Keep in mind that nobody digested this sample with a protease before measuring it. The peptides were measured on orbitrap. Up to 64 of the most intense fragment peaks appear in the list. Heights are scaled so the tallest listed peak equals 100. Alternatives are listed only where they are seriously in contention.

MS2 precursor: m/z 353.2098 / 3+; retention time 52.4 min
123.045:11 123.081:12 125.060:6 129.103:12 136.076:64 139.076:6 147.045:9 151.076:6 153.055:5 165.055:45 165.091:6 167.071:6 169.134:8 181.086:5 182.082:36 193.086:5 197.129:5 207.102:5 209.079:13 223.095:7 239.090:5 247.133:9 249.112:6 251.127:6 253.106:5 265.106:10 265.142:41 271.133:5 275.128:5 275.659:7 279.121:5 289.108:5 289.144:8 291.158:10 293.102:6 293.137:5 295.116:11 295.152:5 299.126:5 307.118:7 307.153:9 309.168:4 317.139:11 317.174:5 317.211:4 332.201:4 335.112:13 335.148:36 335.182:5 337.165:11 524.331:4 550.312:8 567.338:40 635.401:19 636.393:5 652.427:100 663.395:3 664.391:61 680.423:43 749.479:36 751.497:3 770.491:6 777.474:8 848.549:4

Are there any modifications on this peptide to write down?
None to report.

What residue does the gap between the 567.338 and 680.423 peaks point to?
Taking the difference yields 113.085, in agreement with leucine or isoleucine (L/I), residue mass 113.084.

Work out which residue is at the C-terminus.
Y, that is, tyrosine.

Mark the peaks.
182.082: y1 +Y, 567.338: b5, 680.423: b6 +I, 777.474: b7 +P, 550.312: b5-NH3, 275.659: b5-NH3 2+, 663.395: b6-NH3, 332.201: b6-NH3 2+, 652.427: a6, 749.479: a7, 136.076: imm. Y

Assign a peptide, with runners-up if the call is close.
1. KARPNIPVY, 0.98

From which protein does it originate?
N-acetylgalactosamine-6-sulfatase (GALNS, P34059), residues 173 to 181.